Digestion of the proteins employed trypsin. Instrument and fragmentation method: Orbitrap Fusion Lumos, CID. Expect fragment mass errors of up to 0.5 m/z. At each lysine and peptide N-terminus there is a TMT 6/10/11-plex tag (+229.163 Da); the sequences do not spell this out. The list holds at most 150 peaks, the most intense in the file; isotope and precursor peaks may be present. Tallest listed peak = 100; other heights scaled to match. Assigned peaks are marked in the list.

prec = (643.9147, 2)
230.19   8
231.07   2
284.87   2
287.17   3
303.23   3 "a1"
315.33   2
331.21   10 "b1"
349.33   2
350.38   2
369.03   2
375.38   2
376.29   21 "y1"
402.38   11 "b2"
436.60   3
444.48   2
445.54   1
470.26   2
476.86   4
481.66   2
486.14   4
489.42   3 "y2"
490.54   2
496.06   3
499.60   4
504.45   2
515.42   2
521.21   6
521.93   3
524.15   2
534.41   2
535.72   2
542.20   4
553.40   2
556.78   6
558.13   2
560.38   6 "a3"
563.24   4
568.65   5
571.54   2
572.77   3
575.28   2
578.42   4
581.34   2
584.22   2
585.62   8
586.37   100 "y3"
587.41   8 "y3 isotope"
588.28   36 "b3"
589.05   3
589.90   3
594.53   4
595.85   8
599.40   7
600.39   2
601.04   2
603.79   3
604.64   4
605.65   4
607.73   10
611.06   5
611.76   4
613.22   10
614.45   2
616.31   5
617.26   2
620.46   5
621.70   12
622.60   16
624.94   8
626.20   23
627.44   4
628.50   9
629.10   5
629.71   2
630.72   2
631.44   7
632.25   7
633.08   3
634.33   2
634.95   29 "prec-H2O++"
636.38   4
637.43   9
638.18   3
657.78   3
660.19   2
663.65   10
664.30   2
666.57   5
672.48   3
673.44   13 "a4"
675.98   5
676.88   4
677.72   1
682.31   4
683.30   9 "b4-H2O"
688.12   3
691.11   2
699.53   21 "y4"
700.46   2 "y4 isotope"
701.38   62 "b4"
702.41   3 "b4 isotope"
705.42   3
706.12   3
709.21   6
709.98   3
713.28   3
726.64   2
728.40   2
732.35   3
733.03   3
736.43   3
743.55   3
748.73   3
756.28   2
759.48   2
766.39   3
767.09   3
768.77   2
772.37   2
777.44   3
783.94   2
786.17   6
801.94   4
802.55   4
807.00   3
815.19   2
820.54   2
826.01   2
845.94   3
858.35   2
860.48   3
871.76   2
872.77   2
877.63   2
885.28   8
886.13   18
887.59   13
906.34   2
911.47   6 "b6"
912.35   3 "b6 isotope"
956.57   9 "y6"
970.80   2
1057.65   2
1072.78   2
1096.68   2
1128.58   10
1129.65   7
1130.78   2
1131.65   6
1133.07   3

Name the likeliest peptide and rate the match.
TAWIPLK
P(correct): 0.98